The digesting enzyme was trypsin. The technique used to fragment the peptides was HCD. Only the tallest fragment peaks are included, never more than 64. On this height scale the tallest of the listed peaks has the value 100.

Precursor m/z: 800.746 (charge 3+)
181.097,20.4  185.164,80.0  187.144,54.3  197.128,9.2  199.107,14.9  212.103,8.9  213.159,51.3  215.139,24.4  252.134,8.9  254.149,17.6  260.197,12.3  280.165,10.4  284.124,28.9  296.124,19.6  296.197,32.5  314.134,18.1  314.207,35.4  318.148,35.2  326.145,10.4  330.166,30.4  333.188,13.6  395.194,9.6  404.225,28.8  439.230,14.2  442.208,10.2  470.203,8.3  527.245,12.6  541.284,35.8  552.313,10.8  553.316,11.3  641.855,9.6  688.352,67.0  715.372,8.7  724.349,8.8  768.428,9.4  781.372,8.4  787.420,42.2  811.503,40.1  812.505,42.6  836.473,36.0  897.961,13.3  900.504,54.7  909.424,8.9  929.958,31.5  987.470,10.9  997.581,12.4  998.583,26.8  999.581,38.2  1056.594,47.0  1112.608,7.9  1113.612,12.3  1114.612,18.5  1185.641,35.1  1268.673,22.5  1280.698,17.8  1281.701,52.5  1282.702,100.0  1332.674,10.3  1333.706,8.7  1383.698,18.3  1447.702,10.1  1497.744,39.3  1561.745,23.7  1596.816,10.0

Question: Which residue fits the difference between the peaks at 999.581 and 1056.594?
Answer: It works out to 57.013, which fits glycine (G) (residue mass 57.021).

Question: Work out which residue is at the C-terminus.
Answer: Arginine, written R.

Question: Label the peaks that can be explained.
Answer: 333.188 [y3 +GTR], 404.225 [y4 +A], 541.284 [y5 +H], 688.352 [y6 +F], 787.420 [y7 +V], 900.504 [y8 +L], 999.581 [y9 +V], 1056.594 [y10 +G], 1185.641 [y11 +E], 1332.674 [y12 +M(+15.99)], 1447.702 [y13 +D], 724.349 [y13^2], 1561.745 [y14 +N], 781.372 [y14^2], 929.958 [y17^2 +PTV], 987.470 [y18^2 +D], 213.159 [b2 +VI], 314.207 [b3 +T], 1268.673 [y12-64], 1383.698 [y13-64], 1497.744 [y14-64], 1596.816 [y15-64], 897.961 [y17-64^2], 296.197 [b3-18], 185.164 [a2], 181.097 [internal PT-18], 187.144 [internal IT-28], 197.128 [internal IT-18], 199.107 [internal PT], 215.139 [internal IT], 296.124 [internal DPT-18], 314.134 [internal DPT], 330.166 [internal TID], 527.245 [internal PTVND]

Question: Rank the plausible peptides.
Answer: {"VITIDPTVNDM(+15.99)EGVLVFHAGTR": "99%"}
Another precursor seems to contribute: VAM(+15.99)PADWPNNLLIK, 2+, precursor 799.42. Ions: 260.197 [y2], 318.148 [b3], 811.503 [y7], 997.581 [y8], 1112.608 [y9], 1280.698 [y11]